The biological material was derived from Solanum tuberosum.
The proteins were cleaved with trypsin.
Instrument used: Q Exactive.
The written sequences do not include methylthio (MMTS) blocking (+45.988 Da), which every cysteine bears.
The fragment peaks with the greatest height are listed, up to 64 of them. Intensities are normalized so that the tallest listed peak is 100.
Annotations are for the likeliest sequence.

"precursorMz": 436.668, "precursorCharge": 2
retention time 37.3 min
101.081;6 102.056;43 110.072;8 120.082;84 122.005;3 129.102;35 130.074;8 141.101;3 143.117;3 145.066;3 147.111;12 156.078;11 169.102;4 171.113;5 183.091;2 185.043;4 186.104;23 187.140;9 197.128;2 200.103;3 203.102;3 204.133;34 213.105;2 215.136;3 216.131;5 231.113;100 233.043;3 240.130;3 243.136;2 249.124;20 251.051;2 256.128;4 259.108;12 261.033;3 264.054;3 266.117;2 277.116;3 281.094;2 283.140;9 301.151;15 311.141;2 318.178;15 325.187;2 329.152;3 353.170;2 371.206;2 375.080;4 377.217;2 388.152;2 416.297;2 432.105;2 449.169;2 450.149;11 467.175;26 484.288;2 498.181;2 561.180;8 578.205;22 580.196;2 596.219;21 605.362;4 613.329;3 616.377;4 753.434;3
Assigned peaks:
147.111: y1
204.133: y2
318.178: y3
467.175: y4
596.219: y5
277.116: b2
129.102: y1-H2O
301.151: y3-NH3
450.149: y4-NH3
578.205: y5-H2O
259.108: b2-H2O
388.152: b3-H2O
102.056: a1
249.124: a2
120.082: imm F
Assignment: EFECNGK (0.98)
Mods: only the fixed ones; Elemental formula: C35H53N9O13S2; Cleavages seen: 5 of 6; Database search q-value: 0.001; Order not fixed by the main ion series: E1-F2